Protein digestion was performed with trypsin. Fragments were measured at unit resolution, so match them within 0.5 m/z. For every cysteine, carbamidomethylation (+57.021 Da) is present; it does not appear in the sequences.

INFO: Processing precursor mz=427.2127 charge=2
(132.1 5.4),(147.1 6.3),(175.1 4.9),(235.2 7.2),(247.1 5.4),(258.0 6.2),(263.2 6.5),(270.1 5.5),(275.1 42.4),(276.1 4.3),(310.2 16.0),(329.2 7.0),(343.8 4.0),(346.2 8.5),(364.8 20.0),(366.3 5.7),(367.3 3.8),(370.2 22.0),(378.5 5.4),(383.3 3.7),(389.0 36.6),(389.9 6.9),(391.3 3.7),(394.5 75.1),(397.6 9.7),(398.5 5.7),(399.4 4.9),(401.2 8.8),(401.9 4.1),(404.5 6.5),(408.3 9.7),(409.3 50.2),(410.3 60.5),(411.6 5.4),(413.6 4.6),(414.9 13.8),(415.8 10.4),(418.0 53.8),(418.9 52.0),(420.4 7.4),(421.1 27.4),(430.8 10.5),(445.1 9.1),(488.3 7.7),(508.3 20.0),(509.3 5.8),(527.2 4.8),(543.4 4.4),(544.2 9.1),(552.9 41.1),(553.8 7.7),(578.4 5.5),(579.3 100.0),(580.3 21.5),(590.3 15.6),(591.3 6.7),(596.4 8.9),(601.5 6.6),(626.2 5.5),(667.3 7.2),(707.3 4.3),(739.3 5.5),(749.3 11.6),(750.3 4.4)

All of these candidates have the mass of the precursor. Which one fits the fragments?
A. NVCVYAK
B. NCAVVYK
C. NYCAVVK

The answer is NCAVVYK, option B. Matched ions (b and y): 4 for A, 12 for B and 6 for C.

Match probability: 90%
Fragment ions:
147.1,y1
247.1,a2
258.0,b2-17
275.1,b2
310.2,y2
329.2,b3-17
346.2,b3
370.2,y6^2+
391.3,y3-18
409.3,y3
418.0,precursor-18^2+
445.1,b4
508.3,y4
509.3,y4 iso1
527.2,b5-17
544.2,b5
579.3,y5
580.3,y5 iso1
707.3,b6
739.3,y6